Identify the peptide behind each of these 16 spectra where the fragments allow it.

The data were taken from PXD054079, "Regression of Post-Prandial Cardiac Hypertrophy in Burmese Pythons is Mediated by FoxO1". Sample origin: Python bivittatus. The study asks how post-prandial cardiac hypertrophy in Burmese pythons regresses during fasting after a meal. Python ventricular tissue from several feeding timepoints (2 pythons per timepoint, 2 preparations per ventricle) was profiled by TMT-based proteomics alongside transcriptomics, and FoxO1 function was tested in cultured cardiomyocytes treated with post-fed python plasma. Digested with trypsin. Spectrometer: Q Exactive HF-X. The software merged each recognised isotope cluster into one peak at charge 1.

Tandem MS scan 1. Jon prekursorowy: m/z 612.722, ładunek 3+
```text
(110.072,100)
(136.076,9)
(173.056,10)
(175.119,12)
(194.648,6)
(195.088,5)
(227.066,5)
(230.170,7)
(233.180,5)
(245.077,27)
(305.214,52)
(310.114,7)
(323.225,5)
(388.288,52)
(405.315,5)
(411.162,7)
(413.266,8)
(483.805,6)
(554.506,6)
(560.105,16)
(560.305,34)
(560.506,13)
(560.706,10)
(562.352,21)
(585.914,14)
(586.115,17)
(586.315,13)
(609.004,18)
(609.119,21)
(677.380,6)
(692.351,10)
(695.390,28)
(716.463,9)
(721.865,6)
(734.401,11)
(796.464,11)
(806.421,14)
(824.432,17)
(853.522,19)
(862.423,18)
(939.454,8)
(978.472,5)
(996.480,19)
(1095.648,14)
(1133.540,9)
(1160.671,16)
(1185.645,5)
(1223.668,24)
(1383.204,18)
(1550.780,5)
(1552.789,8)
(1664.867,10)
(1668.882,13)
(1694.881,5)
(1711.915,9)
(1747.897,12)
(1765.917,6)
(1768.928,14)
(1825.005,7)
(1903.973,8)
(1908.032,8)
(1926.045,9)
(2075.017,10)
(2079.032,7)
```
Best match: no confident match
Precursor neutral mass: 1835.144 Da

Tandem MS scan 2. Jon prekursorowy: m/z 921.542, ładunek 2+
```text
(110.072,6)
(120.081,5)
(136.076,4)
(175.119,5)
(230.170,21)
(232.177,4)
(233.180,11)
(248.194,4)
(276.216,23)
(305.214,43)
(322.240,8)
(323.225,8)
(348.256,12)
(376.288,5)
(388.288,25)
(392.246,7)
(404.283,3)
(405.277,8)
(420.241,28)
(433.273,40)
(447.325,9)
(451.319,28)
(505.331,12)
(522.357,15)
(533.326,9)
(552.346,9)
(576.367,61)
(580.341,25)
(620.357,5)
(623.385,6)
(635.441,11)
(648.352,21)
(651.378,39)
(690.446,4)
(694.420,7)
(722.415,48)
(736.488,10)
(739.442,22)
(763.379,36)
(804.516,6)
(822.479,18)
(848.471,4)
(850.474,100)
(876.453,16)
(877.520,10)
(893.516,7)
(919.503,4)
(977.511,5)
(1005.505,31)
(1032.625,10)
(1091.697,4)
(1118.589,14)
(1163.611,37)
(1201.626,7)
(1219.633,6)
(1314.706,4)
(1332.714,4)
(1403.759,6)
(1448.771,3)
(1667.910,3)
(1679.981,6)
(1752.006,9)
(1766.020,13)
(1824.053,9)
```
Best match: no reliable match
Precursor neutral mass: 1841.069 Da

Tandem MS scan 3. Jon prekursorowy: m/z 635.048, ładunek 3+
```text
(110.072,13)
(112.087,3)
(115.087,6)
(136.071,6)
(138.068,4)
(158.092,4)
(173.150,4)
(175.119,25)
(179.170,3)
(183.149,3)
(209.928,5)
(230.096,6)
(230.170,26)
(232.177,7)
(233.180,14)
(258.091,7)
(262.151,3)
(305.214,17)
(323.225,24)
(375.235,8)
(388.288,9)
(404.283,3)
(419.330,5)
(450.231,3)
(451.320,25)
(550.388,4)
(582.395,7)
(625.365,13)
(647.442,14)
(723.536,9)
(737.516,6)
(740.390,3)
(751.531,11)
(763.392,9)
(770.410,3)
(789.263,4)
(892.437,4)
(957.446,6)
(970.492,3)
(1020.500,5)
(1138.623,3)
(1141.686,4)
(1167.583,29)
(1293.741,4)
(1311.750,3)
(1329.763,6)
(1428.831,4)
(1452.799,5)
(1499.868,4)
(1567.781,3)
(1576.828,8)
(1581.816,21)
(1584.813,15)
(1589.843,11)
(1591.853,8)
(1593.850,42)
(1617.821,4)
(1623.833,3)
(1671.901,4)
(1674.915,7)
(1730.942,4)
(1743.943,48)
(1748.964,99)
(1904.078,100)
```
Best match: not identified
Precursor neutral mass: 1902.122 Da

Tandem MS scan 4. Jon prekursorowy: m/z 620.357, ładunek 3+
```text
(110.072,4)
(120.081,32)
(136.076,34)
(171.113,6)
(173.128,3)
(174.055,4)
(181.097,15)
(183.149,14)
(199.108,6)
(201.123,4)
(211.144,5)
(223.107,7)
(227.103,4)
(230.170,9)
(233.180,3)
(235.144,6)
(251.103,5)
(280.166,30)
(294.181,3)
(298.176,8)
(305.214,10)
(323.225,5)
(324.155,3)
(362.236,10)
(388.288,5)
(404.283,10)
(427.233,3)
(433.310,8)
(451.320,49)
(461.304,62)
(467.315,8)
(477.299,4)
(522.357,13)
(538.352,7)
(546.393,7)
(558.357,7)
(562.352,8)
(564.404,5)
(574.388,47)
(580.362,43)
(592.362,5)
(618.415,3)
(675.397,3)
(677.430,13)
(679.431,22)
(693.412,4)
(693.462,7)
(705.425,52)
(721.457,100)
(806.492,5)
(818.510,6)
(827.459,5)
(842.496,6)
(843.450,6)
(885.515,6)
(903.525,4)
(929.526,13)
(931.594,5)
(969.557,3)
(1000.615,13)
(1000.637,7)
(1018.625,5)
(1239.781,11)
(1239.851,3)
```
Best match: none found
Precursor neutral mass: 1858.049 Da

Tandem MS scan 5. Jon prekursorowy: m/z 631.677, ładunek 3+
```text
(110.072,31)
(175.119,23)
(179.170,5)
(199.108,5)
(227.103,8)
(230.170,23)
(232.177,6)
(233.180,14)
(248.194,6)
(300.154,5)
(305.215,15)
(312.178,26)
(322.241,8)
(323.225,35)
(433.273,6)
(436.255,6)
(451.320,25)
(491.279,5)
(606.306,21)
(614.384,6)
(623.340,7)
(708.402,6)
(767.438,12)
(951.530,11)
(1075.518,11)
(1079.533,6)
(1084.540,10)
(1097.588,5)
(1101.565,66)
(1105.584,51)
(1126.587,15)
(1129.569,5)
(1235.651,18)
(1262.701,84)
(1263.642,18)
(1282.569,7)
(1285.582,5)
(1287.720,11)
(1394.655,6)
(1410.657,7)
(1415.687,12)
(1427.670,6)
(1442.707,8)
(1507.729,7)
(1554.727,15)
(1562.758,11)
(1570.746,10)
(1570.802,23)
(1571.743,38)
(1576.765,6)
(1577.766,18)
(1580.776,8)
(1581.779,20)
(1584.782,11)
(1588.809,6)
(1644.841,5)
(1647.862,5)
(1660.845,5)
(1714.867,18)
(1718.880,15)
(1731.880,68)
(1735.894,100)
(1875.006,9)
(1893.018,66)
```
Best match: no reliable match
Precursor neutral mass: 1892.009 Da

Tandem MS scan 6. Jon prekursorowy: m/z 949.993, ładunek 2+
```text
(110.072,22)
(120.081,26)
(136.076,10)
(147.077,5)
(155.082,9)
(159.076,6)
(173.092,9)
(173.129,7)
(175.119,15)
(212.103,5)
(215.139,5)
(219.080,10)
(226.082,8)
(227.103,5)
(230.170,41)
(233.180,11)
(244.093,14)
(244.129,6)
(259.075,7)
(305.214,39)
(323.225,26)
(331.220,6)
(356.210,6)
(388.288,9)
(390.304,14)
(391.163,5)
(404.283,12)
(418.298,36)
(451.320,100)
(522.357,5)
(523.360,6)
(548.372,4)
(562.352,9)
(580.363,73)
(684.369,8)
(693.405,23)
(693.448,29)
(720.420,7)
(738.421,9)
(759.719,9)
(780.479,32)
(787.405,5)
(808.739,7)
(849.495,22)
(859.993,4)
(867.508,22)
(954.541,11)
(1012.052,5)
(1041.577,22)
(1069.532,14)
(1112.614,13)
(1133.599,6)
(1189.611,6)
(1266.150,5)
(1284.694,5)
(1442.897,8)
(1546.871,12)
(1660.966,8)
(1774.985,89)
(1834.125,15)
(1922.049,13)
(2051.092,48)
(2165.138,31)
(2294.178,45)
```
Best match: unknown
Precursor neutral mass: 1897.971 Da

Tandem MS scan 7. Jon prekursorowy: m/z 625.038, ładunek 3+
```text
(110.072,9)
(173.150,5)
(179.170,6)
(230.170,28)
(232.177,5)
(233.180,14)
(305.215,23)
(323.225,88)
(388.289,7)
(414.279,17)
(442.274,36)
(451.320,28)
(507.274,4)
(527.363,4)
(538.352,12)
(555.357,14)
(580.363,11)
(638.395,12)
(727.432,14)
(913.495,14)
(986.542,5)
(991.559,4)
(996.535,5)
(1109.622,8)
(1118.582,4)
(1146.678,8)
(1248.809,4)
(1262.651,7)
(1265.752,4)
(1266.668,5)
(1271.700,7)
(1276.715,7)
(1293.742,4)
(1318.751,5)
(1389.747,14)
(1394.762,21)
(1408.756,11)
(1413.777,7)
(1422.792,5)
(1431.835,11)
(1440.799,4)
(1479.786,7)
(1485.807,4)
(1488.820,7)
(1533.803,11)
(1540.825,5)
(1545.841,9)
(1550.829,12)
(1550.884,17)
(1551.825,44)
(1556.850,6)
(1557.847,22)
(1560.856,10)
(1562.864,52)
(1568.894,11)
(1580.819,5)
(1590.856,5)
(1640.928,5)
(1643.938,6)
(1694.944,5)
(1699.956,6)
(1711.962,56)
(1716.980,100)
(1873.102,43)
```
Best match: no confident match
Precursor neutral mass: 1872.092 Da

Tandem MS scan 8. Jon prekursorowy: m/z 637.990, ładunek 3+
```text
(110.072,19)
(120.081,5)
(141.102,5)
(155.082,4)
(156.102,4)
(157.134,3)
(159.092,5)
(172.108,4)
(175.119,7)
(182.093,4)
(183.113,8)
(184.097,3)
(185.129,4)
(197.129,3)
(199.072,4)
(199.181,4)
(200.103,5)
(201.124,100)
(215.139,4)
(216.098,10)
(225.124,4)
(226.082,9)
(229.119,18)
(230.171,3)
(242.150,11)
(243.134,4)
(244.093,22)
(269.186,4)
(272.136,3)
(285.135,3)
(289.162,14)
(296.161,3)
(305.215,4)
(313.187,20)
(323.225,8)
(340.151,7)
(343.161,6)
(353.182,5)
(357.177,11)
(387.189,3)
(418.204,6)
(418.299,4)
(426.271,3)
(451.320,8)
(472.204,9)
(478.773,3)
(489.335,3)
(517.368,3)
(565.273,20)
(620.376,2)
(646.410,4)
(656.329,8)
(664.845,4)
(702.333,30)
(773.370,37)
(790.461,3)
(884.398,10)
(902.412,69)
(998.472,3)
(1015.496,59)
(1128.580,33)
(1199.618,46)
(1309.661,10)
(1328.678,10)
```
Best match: no confident match
Precursor neutral mass: 1910.948 Da

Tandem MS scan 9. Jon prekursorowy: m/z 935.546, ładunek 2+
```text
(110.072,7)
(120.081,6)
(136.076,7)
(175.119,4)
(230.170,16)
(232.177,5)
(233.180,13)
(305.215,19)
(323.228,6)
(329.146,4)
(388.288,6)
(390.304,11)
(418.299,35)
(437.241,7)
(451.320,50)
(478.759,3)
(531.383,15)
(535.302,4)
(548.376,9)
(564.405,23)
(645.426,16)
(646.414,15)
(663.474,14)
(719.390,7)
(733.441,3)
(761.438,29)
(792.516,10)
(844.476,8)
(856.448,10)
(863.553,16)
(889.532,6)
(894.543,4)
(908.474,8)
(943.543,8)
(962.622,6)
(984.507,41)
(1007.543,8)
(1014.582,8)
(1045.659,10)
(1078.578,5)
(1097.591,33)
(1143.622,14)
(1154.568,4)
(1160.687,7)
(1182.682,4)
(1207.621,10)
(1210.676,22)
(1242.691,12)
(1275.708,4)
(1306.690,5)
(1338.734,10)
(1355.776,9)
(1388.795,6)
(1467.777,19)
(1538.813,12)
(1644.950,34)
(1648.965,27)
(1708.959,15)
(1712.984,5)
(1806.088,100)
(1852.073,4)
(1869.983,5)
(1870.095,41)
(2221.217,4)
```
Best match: unassigned
Precursor neutral mass: 1869.077 Da

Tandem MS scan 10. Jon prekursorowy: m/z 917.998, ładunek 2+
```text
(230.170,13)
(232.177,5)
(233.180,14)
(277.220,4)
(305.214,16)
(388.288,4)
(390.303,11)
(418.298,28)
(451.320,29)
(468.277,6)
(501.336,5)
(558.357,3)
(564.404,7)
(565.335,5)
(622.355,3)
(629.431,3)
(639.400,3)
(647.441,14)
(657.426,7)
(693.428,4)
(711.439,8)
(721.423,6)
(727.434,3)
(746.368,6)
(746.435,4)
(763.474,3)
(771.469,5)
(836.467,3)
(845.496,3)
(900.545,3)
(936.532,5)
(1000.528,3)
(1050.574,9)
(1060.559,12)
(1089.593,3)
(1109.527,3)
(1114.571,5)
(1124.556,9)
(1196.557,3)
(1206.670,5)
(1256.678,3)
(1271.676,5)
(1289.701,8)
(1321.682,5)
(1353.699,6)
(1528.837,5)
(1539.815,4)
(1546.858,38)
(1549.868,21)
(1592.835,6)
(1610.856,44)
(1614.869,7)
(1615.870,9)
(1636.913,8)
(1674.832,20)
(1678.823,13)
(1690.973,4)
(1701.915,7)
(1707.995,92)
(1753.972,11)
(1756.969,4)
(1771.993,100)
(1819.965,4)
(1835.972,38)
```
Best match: not identified
Precursor neutral mass: 1833.981 Da

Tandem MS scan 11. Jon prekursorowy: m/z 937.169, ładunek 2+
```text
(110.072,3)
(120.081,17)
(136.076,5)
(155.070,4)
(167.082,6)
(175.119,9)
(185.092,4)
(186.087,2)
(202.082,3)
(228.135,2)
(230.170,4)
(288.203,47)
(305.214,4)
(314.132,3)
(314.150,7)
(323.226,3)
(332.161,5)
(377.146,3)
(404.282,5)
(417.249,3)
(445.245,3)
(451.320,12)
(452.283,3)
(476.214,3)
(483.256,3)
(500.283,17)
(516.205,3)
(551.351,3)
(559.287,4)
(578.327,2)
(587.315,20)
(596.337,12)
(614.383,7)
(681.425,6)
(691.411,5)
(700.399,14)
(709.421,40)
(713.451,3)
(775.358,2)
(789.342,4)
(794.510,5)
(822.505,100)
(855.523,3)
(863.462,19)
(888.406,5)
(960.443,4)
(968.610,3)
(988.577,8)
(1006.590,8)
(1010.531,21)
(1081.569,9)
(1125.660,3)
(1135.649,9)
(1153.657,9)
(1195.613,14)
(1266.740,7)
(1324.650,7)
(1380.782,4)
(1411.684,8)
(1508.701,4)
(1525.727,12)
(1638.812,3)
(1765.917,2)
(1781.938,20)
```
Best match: unassigned
Precursor neutral mass: 1872.323 Da

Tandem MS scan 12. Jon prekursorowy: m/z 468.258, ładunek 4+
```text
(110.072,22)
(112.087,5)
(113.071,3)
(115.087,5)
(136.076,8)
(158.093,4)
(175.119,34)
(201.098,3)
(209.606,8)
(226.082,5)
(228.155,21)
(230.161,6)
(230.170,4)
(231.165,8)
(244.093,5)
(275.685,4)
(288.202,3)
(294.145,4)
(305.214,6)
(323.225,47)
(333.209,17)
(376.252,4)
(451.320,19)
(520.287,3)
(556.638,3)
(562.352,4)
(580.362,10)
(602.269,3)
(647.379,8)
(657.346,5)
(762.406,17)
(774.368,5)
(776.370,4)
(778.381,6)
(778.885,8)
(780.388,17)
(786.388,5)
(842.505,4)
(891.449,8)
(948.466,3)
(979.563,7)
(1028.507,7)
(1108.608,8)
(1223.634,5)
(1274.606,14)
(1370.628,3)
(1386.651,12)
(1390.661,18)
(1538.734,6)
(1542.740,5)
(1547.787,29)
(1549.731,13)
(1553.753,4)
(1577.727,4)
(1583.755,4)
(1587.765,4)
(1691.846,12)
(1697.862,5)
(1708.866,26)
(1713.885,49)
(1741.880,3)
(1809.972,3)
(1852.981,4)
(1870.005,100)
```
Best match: none found
Precursor neutral mass: 1869.003 Da

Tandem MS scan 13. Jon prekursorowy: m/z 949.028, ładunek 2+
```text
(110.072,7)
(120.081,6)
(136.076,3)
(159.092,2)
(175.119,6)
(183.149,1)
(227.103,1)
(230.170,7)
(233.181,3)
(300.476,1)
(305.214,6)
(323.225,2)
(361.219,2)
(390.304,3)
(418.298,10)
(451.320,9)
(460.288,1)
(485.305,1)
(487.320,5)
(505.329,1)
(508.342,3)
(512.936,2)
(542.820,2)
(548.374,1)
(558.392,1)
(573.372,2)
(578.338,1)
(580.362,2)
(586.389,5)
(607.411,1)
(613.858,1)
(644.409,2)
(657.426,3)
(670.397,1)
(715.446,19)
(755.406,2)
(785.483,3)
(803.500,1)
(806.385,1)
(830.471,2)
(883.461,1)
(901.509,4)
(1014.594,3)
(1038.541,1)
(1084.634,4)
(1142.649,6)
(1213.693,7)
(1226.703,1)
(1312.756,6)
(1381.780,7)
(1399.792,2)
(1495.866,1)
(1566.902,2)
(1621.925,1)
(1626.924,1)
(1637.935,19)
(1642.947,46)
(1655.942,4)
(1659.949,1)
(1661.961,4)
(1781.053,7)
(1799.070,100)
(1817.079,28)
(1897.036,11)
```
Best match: unassigned
Precursor neutral mass: 1896.041 Da

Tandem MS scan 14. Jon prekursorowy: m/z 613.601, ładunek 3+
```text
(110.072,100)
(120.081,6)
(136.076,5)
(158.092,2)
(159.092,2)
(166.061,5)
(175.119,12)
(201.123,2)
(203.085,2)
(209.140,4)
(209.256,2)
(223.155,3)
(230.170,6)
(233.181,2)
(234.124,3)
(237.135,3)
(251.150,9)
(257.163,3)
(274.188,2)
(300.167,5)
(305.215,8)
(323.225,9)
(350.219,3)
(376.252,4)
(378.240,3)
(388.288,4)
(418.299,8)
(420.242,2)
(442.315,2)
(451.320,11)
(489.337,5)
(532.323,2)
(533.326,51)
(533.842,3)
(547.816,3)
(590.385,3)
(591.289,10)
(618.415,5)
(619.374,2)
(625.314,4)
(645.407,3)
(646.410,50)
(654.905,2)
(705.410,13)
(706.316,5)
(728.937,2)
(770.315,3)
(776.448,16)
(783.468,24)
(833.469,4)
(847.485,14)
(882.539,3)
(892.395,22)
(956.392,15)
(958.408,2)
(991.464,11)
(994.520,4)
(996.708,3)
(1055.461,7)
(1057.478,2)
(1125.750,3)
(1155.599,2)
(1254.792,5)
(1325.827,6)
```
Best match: unassigned
Precursor neutral mass: 1837.781 Da

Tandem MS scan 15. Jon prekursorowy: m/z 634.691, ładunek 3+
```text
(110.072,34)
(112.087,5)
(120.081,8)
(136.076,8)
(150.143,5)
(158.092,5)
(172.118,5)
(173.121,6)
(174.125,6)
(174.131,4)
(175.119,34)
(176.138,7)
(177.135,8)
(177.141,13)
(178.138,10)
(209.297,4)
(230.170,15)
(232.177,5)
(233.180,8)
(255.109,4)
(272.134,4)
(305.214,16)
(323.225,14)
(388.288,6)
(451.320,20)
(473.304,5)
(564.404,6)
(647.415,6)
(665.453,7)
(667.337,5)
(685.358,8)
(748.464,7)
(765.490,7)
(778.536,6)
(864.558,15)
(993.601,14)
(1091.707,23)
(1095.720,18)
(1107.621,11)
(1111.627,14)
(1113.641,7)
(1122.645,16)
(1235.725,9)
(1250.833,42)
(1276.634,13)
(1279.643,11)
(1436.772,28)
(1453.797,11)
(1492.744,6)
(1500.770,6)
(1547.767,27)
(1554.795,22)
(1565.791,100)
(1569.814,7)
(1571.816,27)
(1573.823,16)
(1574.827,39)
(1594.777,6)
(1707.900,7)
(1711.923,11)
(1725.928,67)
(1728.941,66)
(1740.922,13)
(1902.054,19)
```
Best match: no confident match
Precursor neutral mass: 1901.051 Da

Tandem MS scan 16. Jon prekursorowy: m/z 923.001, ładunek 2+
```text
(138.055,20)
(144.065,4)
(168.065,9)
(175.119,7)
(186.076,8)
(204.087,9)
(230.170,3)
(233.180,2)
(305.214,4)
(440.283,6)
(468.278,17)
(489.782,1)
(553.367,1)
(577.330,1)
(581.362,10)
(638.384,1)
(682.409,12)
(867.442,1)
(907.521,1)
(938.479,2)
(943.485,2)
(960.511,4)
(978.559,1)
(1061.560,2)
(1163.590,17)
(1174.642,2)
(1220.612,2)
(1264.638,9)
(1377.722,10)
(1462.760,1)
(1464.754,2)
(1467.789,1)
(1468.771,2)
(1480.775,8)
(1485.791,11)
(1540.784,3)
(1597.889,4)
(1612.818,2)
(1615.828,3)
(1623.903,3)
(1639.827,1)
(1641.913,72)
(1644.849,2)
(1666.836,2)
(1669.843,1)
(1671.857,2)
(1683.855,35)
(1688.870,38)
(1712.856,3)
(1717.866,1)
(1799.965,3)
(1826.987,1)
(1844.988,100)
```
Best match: (+304.21)-YITSTPVTTAETTR
Estimated confidence: 75%
Other contenders: other, probability 25%
Precursor neutral mass: 1843.987 Da
Peak annotations:
y(1) 175.12
cleaved tag 305.21
a(1) 440.28
b(1) 468.28
a(2) 553.37
b(2) 581.36
b(3) 682.41
y(11) 1163.59
y(12) 1264.64
y(13) 1377.72
prec 1844.99